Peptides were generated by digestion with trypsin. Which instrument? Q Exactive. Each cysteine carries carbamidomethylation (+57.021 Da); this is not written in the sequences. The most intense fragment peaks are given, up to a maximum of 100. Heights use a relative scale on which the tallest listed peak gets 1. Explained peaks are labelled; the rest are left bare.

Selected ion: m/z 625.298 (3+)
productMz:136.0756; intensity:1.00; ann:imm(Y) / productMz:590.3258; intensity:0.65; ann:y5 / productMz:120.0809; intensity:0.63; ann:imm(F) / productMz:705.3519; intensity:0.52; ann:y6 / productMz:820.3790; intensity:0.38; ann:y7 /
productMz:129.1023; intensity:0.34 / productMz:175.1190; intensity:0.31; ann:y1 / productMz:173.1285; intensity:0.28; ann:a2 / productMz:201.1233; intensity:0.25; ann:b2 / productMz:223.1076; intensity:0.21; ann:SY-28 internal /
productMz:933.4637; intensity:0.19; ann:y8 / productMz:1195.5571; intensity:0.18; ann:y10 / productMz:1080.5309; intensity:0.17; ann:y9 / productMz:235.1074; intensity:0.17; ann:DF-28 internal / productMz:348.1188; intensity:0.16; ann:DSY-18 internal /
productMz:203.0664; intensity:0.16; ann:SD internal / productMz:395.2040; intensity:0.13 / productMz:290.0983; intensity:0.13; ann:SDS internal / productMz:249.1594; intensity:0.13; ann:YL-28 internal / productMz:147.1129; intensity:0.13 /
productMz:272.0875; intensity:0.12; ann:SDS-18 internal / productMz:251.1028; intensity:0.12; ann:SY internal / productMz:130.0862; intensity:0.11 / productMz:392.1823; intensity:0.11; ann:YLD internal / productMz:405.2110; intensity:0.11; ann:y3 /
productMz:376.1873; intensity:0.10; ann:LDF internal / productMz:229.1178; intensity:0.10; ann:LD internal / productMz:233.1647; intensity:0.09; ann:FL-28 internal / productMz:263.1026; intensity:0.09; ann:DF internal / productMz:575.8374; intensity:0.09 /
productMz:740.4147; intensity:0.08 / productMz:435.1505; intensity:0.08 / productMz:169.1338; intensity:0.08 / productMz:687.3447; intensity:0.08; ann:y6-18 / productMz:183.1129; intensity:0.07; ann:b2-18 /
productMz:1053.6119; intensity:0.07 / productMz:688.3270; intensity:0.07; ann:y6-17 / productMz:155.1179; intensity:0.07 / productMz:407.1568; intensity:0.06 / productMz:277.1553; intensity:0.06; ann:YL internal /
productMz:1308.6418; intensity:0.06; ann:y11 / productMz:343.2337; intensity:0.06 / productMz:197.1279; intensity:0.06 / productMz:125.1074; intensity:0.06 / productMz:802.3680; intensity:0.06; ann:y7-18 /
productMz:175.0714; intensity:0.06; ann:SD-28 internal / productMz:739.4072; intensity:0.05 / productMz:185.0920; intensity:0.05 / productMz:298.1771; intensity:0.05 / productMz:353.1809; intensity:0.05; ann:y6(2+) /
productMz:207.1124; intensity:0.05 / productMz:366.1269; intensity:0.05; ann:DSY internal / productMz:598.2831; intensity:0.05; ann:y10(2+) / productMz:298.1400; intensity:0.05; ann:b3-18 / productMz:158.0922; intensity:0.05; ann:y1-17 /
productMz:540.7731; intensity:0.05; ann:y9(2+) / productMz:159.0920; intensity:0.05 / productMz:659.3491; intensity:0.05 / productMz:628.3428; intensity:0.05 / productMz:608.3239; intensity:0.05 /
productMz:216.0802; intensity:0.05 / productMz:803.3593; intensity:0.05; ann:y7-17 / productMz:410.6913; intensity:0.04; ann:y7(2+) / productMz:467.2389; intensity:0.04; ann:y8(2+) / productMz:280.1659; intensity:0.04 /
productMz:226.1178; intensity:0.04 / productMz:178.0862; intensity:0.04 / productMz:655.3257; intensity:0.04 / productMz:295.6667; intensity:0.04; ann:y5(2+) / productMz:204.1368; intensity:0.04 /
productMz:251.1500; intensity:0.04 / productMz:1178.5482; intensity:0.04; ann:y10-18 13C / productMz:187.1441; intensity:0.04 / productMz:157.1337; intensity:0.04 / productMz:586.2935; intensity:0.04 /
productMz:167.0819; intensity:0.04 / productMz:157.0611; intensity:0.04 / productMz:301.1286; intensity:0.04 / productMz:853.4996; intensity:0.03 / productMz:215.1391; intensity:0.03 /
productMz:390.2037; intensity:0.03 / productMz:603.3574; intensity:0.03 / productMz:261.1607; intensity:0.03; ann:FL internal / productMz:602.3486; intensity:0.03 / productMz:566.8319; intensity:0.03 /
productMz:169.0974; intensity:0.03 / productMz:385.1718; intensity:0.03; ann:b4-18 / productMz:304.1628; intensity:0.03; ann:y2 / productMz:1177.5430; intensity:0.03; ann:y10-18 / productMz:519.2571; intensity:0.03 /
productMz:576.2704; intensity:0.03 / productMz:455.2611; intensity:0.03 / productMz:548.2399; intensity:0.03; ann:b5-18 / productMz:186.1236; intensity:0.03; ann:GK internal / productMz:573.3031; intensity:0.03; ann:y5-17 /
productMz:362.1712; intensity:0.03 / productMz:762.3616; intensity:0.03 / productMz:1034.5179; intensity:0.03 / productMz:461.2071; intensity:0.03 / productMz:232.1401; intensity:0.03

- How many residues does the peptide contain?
  The peptide is 16 residues long.

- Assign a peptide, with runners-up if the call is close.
  LSDSYLDFLDN[+0.9840]GKTER, probability 99%